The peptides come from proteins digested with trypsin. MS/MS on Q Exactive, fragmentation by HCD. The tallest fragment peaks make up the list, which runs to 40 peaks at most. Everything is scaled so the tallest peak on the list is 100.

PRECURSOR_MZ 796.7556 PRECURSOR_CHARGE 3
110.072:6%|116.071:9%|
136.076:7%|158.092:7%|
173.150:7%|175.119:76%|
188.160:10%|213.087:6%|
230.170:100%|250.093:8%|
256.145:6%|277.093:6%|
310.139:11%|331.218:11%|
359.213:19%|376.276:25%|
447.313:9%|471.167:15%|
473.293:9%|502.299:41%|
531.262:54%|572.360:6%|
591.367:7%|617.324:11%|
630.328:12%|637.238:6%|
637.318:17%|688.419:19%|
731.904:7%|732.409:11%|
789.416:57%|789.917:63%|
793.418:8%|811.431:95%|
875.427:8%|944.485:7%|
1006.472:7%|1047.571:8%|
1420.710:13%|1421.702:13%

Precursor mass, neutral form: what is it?
2387.245 Da, calculated as (m/z − 1.00728) × 3.

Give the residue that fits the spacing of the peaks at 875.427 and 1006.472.
The difference is 131.045, which corresponds to methionine (M), residue mass 131.040.

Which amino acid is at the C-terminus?
Arginine, symbol R.

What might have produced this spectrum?
[+229.1629]-EGDVTSGMVK[+229.1629]DPPDVLDR (99%)

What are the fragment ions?
mz,ion
158.092,y1-NH3+
175.119,y1+
213.087,internal DP
230.170,intact tag
310.139,internal DPP
331.218,a1+
359.213,b1+
473.293,internal K[+229.1629]D
502.299,y4+
531.262,b3+
572.360,internal VK[+229.1629]D
617.324,y5+
630.328,b4+
637.318,internal PPDVLD
731.904,b10++
732.409,b10++ iso1
789.416,b11++
789.917,b11++ iso1
793.418,y7-H2O+
811.431,y7+
875.427,b7+
1006.472,b8+